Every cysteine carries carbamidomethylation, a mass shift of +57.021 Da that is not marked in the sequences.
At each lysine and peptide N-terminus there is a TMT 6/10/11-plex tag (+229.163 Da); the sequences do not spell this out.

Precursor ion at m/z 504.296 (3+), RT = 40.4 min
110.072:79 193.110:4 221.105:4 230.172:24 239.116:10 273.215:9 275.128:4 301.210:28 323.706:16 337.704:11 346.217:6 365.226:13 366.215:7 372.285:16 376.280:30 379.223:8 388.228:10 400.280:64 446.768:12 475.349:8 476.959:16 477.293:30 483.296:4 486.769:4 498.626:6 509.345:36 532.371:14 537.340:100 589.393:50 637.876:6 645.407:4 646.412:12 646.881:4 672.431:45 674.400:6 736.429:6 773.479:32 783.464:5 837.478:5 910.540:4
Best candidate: AVHHTM(+15.99)GGVK 0.99
Modified residues: oxidation on M6; Chemical formula: C60[13C]8H113N17[15N]2O17S; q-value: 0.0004; Source protein: Urocanate reductase (Dhaf_4309, B8FUP4); Residues whose order the peaks leave open: none
Matched peaks: 376.280 -> y_1 | 475.349 -> y_2 | 532.371 -> y_3 | 589.393 -> y_4 | 736.429 -> y_5 | 837.478 -> y_6 | 301.210 -> b_1 | 400.280 -> b_2 | 537.340 -> b_3 | 674.400 -> b_4 | 337.704 -> b_4++ | 388.228 -> b_5++ | 672.431 -> y_5-CH4SO | 773.479 -> y_6-CH4SO | 910.540 -> y_7-CH4SO | 379.223 -> b_5-H2O++ | 273.215 -> a_1 | 372.285 -> a_2 | 509.345 -> a_3 | 221.105 -> int(HT-H2O) | 239.116 -> int(HT) | 275.128 -> int(HH) | 110.072 -> imm(H) | 230.172 -> intact tag

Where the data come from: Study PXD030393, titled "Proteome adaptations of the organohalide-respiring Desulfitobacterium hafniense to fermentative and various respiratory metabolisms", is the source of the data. Species sampled: Desulfitobacterium hafniense DCB-2. Recorded for this sample: strain: DCB-2; material: cells; extract: OFF-Gel peptide fraction; fraction: 12. Digestion protease: trypsin. Fragmentation was carried out by HCD, with Orbitrap Fusion Lumos as the instrument.